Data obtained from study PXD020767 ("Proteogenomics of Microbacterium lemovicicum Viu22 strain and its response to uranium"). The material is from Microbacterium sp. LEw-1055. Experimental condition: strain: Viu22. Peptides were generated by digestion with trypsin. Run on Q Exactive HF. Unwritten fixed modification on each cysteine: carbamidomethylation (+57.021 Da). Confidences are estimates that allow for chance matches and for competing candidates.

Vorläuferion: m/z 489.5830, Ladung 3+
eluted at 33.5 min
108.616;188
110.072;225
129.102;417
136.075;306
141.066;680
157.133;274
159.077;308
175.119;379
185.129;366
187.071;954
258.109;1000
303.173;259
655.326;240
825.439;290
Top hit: ADAALAEGLNTHAGR, probable
Chemical formula: C60H99N21O22
Precursor mass error: -0.1 ppm
Explained intensity: 73%
Bond coverage: 6 of 14
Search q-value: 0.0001
Measured neutral mass: 1465.727 Da
Order not fixed by the main ion series: A1-D2, A4-E7, G8-L9, N10-H12, A13-G14
Labelled peaks:
- 175.119: y1
- 303.173: y3
- 655.326: y6
- 825.439: y8
- 187.071: b2
- 258.109: b3
- 159.077: a2
- 157.133: internal AL-CO
- 185.129: internal AL
- 110.072: immonium H